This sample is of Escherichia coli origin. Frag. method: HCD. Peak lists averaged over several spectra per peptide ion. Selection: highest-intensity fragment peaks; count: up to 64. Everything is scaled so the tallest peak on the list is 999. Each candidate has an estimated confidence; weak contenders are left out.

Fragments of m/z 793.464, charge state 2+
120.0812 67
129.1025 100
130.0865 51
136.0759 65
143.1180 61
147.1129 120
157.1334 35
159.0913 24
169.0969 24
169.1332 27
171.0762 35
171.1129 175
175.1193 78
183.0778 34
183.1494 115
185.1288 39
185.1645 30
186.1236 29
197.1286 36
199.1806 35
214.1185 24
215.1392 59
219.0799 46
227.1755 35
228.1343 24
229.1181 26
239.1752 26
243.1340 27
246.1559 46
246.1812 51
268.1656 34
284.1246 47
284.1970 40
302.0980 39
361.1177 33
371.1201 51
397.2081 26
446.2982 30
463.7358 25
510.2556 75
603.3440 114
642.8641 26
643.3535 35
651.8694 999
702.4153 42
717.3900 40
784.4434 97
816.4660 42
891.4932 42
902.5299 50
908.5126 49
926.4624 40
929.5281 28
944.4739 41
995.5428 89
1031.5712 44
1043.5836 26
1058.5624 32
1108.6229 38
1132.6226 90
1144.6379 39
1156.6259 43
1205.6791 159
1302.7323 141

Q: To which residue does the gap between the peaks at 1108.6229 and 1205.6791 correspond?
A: Gap: 97.0562 | Match: proline (P) | Residue mass: 97.0528

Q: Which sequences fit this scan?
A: VALPPLSN[+0.9840]SFISLVK, almost certain

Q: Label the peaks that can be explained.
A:
- 120.0812: imm. F
- 129.1025: y1-H2O
- 130.0865: y1-NH3
- 143.1180: a2
- 147.1129: y1
- 157.1334: AL-CO internal
- 171.1129: b2
- 185.1288: AL internal
- 246.1812: y2
- 284.1970: b3
- 446.2982: y4
- 510.2556: PPLSN[+0.9840] internal
- 603.3440: y11++
- 642.8641: y12-H2O++
- 643.3535: y12-NH3++
- 651.8694: y12++
- 908.5126: y8
- 995.5428: y9
- 1108.6229: y10
- 1205.6791: y11
- 1302.7323: y12

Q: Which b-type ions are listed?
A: b2 and b3.